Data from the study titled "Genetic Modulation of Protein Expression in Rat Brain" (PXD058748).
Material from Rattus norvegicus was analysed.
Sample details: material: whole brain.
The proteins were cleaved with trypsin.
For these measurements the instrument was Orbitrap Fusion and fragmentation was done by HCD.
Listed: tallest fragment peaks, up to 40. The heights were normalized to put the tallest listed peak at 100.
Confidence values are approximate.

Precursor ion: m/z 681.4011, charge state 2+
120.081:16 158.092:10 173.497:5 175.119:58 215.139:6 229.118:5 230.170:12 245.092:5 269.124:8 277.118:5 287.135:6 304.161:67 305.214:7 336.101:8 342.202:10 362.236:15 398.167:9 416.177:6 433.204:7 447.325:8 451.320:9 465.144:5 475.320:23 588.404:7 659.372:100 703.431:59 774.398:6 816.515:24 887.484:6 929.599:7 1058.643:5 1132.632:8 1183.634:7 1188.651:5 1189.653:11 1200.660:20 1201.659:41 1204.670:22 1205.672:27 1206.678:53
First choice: (tmtpro)-GIIDLIEER (confidence 99%)
Mods: a TMTpro tag on the N-terminus
Monoisotopic mass: 1360.7887 Da
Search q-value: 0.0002
From protein: Elongation factor G, mitochondrial (Gfm1, Q07803)
Species: Rattus norvegicus
Stretches of unproven order: none
Interpreted peaks: 659.372 -> y5, 304.161 -> y2, 703.431 -> b4, 175.119 -> y1, 816.515 -> b5, 475.320 -> b2, 362.236 -> b1, 158.092 -> y1-NH3, 342.202 -> int IID, 447.325 -> a2, 433.204 -> y3, 305.214 -> cleaved tag, 929.599 -> b6, 588.404 -> b3, 287.135 -> y2-NH3, 774.398 -> y6, 416.177 -> y3-NH3, 887.484 -> y7, 229.118 -> int ID, 1058.643 -> b7